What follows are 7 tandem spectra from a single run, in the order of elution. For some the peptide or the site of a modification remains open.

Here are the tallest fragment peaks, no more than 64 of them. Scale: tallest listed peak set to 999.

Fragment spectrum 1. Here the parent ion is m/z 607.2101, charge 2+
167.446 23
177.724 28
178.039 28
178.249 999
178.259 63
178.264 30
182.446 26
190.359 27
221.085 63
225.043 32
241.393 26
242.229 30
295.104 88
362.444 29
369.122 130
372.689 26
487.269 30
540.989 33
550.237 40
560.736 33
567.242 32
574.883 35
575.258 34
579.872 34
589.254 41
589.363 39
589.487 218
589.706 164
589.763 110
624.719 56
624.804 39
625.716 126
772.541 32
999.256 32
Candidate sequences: no reliable match

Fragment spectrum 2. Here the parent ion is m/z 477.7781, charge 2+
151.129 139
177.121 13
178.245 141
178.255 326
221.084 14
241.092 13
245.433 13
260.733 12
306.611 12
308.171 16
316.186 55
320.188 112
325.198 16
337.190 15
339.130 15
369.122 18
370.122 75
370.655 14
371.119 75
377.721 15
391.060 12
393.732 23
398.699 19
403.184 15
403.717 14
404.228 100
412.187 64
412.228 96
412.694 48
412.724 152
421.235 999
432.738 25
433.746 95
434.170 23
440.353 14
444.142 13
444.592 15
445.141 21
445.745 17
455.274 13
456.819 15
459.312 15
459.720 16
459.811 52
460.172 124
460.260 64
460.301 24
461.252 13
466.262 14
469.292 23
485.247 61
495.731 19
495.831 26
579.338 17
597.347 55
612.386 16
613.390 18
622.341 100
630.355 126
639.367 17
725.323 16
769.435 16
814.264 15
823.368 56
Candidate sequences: not identified

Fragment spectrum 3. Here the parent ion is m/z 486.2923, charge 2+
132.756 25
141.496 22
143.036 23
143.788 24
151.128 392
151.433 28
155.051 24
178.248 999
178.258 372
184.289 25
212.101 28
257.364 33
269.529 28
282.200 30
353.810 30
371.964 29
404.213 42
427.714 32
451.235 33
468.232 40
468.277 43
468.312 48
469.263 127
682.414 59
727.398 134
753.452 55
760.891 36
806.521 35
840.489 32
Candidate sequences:
1. ILPGSLTASL (moderate, 80%)
2. anything else (very weak, 20%)
Matched peaks: 468.277 b5 | 682.414 b7 | 753.452 b8 | 840.489 b9 | 727.398 y8-18

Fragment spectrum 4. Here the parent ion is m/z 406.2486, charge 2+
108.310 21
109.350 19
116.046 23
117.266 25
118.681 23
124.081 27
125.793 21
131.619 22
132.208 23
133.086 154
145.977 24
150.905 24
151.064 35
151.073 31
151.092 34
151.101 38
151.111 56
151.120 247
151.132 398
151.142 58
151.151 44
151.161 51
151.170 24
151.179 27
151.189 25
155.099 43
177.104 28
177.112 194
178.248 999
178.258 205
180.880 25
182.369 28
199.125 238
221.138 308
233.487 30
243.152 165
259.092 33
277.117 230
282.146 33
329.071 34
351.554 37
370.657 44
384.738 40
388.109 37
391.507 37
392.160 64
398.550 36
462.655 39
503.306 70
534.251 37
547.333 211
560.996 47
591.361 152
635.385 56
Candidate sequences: unassigned

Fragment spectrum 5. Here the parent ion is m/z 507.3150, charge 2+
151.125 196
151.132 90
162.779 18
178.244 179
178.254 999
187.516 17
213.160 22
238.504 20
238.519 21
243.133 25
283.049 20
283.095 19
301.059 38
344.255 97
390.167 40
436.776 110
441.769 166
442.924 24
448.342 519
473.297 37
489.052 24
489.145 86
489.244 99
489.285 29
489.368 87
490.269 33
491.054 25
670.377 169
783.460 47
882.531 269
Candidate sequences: unidentified

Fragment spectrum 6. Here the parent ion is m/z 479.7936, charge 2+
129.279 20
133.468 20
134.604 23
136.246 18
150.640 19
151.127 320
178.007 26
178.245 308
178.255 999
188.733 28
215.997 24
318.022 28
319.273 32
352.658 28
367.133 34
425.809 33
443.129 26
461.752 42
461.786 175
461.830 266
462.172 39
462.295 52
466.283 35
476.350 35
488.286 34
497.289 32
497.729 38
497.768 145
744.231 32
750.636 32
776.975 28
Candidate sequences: unknown

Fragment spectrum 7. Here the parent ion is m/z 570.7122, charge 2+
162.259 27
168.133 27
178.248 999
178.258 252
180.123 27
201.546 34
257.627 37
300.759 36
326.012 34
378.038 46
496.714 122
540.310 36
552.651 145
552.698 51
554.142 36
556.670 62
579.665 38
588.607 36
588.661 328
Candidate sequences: not identified

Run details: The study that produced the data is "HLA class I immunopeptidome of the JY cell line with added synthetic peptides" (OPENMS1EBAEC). The sample originates from Homo sapiens. The sample: strain: JY cell line. Which protease was used? None; the peptides were measured undigested. How were the ions fragmented? By CID.